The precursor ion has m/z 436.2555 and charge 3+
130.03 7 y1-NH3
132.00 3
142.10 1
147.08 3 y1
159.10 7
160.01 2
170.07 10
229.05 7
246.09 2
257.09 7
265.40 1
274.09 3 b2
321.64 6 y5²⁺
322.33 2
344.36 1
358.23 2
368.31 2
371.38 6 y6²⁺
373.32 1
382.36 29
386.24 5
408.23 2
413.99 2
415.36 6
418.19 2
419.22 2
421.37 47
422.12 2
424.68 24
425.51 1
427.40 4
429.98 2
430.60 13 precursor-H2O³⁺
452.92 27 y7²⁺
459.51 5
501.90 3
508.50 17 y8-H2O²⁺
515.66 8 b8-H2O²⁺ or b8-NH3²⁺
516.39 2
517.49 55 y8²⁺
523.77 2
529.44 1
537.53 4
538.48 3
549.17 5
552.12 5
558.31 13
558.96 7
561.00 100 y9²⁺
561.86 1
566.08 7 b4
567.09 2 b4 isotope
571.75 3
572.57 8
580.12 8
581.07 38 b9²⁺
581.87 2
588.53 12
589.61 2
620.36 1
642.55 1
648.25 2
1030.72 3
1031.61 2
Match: WSEYVLRLLK
Est. probability: 0.99
Other contenders: none in contention
Intensity explained: 52%
Backbone bonds with an ion: 6 of 9
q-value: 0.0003
Organism: Bacillus subtilis
Observed mass: 1305.745 Da

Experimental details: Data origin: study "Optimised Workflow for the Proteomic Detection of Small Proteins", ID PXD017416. The sample was obtained from Bacillus subtilis subsp. subtilis str. 168. Sample conditions: strain: 168 trp+; material: cells; extract: Lys-C digest; method: LTQ Orbitrap Elite, CID. Fragmented using CID. Fragments were measured at unit resolution, so match them within 0.5 m/z.